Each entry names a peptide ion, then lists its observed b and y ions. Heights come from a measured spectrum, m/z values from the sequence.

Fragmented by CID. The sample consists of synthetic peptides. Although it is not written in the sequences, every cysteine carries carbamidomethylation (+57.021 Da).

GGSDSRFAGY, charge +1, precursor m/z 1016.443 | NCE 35
310.140 1 y3
317.109 1 b4
404.141 4 b5
457.208 8 y4
560.242 52 b6
613.309 14 y5
700.341 999 y6
707.311 15 b7
778.348 16 b8
815.368 11 y7
835.369 40 b9
902.400 9 y8
959.422 4 y9

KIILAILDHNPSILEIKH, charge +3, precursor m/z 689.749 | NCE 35
199.132 8 y3²⁺
242.186 73 b2
270.199 44 b5²⁺
284.172 53 y2
320.195 29 y5²⁺
355.270 77 b3
383.283 36 b7²⁺
397.256 73 y3
420.253 13 y7²⁺
468.354 155 b4
509.326 130 b9²⁺
526.298 146 y4
539.392 99 b5
566.348 570 b10²⁺
594.330 274 y10²⁺
614.874 81 b11²⁺
639.382 220 y5
651.844 155 y11²⁺
652.476 263 b6
658.390 331 b12²⁺
708.386 128 y12²⁺
714.932 217 b13²⁺
752.466 117 y6
764.928 117 y13²⁺
765.560 215 b7
771.474 193 b14²⁺
800.446 342 y14²⁺
835.996 627 b15²⁺
839.499 258 y7
856.988 399 y15²⁺
880.587 285 b8
892.538 743 b16²⁺
913.530 999 y16²⁺
936.551 488 y8
956.585 528 b17²⁺
970.072 896 y17²⁺
1017.646 70 b9
1050.594 86 y9
1131.688 67 b10
1187.653 48 y10
1302.680 20 y11
1315.773 7 b12
1415.764 2 y12
1428.857 25 b13
1541.941 16 b14
1670.984 23 b15
1784.068 15 b16

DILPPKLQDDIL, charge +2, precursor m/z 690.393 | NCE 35
229.118 93 b2
245.186 31 y2
342.202 157 b3
360.213 5 y3
389.247 12 b7²⁺
422.742 3 y7²⁺
439.255 15 b4
453.276 6 b8²⁺
471.269 16 y8²⁺
475.240 11 y4
510.790 77 b9²⁺
519.795 692 y9²⁺
536.308 10 b5
568.303 248 b10²⁺
576.337 144 y10²⁺
603.298 24 y5
624.845 999 b11²⁺
664.403 31 b6
716.383 7 y6
777.487 29 b7
844.477 5 y7
905.545 43 b8
941.530 21 y8
1020.572 46 b9
1038.583 371 y9
1135.599 345 b10
1151.667 23 y10
1248.683 28 b11
1264.751 1 y11

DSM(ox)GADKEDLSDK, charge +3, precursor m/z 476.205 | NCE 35
147.113 39 y1
175.090 83 y3²⁺
203.066 82 b2
231.632 20 y4²⁺
262.140 22 y2
289.145 17 y5²⁺
349.172 176 y3
350.102 146 b3
353.666 28 y6²⁺
361.145 46 b7²⁺
417.714 106 y7²⁺
425.666 154 b8²⁺
462.256 232 y4
483.179 22 b9²⁺
510.746 122 y9²⁺
539.257 959 y10²⁺
539.721 717 b10²⁺
577.283 200 y5
583.237 46 b11²⁺
593.187 65 b6
612.774 999 y11²⁺
640.751 78 b12²⁺
656.290 499 y12²⁺
706.325 95 y6
721.282 29 b7
834.420 7 y7
850.325 15 b8
949.447 3 y8
965.352 8 b9
1020.484 1 y9
1077.506 1 y10
1078.436 3 b10